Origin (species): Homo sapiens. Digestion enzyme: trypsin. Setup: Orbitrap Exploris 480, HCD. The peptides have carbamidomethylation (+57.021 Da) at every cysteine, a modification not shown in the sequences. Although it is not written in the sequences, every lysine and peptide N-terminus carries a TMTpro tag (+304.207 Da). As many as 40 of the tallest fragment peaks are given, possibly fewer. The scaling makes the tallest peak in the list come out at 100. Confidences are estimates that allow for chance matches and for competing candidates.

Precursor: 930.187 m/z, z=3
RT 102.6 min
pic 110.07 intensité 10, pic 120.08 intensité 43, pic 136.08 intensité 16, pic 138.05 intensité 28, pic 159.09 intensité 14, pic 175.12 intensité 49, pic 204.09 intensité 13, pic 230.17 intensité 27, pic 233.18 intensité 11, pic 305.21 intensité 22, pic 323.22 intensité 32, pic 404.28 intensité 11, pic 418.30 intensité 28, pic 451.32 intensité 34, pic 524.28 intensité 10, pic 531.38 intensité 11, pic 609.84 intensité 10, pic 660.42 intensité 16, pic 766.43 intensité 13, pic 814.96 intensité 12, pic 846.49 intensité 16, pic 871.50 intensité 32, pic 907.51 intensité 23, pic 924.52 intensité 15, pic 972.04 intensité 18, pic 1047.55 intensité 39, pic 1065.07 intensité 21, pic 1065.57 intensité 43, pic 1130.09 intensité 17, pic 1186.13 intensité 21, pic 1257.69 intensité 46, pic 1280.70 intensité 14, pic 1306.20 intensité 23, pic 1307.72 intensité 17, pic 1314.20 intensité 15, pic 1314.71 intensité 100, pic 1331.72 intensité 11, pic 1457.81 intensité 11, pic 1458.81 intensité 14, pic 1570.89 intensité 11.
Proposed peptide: LLEGEESRISLPLPNFSSLNLR
Estimated probability: 99%
Other possibilities: n/a
Mods: only the fixed ones; Calculated monoisotopic mass: 2787.5455 Da; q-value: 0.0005; Protein match: Vimentin (VIM, P08670); Organism: Homo sapiens; Neutral mass: 2787.539 Da; Order taken from the database: G4-E5, S7-R8, S10-L11, P14-L21
Labelled peaks: b9-NH3 = 1314.71, y1 = 175.12, y11 = 1257.69, y19++ 13C = 1065.57, immonium F = 120.08, y9 = 1047.55, b13++ = 871.50, b1 = 418.30, y16++ = 907.51, intact tag = 305.21, y19++ = 1065.07, y21++ = 1186.13, y17++ = 972.04, b21++ = 1307.72, b5 = 846.49, b3 = 660.42, precursor-NH3+++ = 924.52, y13 13C = 1458.81, b11++ = 766.43, b12++ = 814.96, b2 = 531.38, y13 = 1457.81, y14 = 1570.89, b8++ = 609.84, y9++ = 524.28